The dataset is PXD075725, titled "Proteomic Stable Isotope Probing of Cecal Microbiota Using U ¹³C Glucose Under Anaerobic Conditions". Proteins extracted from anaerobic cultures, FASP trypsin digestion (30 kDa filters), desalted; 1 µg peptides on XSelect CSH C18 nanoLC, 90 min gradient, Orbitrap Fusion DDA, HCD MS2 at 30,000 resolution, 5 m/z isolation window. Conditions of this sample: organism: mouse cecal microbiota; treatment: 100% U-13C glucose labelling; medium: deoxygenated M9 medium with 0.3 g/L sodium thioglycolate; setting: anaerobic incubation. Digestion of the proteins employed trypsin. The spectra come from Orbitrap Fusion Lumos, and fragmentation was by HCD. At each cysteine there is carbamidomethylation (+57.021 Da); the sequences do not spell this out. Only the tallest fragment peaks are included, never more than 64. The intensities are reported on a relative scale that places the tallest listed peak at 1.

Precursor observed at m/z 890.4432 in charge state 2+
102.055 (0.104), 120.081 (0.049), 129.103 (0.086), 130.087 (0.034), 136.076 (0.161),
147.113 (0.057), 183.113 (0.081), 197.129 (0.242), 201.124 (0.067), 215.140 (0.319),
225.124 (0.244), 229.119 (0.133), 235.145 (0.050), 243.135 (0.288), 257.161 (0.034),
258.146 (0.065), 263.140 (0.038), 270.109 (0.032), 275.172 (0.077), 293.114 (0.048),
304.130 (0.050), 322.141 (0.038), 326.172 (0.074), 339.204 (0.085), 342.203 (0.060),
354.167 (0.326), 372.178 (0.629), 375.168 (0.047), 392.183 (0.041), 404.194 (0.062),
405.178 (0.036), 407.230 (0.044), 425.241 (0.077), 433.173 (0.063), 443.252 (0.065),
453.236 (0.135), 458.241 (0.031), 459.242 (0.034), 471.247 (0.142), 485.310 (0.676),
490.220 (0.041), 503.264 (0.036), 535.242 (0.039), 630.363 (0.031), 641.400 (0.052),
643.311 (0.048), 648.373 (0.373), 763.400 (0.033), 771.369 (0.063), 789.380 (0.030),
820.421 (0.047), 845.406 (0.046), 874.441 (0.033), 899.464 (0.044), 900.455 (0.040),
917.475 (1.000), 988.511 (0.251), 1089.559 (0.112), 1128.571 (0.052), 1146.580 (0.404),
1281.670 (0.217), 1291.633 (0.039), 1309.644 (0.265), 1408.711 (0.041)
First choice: ELEVYGTAPGDYPLQK, probability 99%
Modified residues: none | Elemental formula: C81H122N18O27 | Error: -0.5 ppm | Explained intensity: 84% | Bond coverage: 13 of 15 | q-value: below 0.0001 | Observed mass: 1778.872 Da | Order not shown by the fragments: E1-L2, P13-L14
Assigned peaks:
- 147.113: y1
- 275.172: y2
- 485.310: y4
- 648.373: y5
- 763.400: y6
- 820.421: y7
- 917.475: y8
- 459.242: y8(2+)
- 988.511: y9
- 1089.559: y10
- 1146.580: y11
- 1309.644: y12
- 1408.711: y13
- 243.135: b2
- 372.178: b3
- 471.247: b4
- 129.103: y1-18
- 130.087: y1-17
- 257.161: y2-18
- 258.146: y2-17
- 899.464: y8-18
- 900.455: y8-17
- 1128.571: y11-18
- 1291.633: y12-18
- 225.124: b2-18
- 354.167: b3-18
- 453.236: b4-18
- 845.406: b8-18
- 102.055: a1
- 215.140: a2
- 443.252: a4
- 201.124: int. EV-28
- 229.119: int. EV
- 235.145: int. VY-28
- 263.140: int. VY
- 270.109: int. PGD
- 304.130: int. YGT-18
- 322.141: int. YGT
- 339.204: int. PLQ
- 342.203: int. LEV
- 392.183: int. EVY
- 433.173: int. PGDY
- 643.311: int. PGDYPL
- 136.076: Y immonium